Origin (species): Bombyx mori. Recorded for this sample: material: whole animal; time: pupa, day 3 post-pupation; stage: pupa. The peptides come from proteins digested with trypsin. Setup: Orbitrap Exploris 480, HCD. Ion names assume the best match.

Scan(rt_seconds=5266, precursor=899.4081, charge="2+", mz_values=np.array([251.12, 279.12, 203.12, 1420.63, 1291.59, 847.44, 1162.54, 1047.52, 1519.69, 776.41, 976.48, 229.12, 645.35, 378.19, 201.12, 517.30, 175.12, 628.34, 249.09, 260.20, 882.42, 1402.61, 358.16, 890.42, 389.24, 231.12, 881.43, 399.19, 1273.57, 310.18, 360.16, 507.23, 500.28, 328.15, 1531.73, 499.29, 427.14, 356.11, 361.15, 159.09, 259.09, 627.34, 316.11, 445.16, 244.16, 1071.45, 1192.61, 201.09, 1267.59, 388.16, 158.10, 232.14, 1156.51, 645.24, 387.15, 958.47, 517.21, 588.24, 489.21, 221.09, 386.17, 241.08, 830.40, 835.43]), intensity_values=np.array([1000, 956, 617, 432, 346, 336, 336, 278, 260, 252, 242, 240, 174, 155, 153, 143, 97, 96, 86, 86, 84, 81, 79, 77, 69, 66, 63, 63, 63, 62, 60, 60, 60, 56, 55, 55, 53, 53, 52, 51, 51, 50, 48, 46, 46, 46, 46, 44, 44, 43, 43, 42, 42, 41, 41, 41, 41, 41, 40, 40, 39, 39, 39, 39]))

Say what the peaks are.
251.12 = a2; 279.12 = b2; 1420.63 = y12; 1291.59 = y11; 847.44 = y7; 1162.54 = y10; 1047.52 = y9; 1519.69 = y13; 776.41 = y6; 976.48 = y8; 229.12 = internal-VE; 645.35 = y5; 378.19 = b3; 201.12 = internal-VE-CO; 517.30 = y4; 260.20 = y2; 1402.61 = y12-H2O; 358.16 = internal-VEE; 389.24 = y3; 231.12 = internal-MV; 1273.57 = y11-H2O; 360.16 = internal-MVE; 507.23 = b4; 500.28 = y4-NH3; 499.29 = y4-H2O; 259.09 = internal-EE; 627.34 = y5-H2O; 316.11 = internal-EDA; 445.16 = internal-EEDA; 201.09 = internal-AE; 387.15 = internal-DAEA; 958.47 = y8-H2O; 517.21 = internal-MQQE; 489.21 = internal-MVEE; 386.17 = internal-QQE; 241.08 = internal-EE-H2O

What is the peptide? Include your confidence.
1. FMVEEDAEAMQQELK, high, 99%

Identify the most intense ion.
The peak at m/z 251.12 comes from a2, that is, the first 2 residues (FM), charge 1+, minus CO.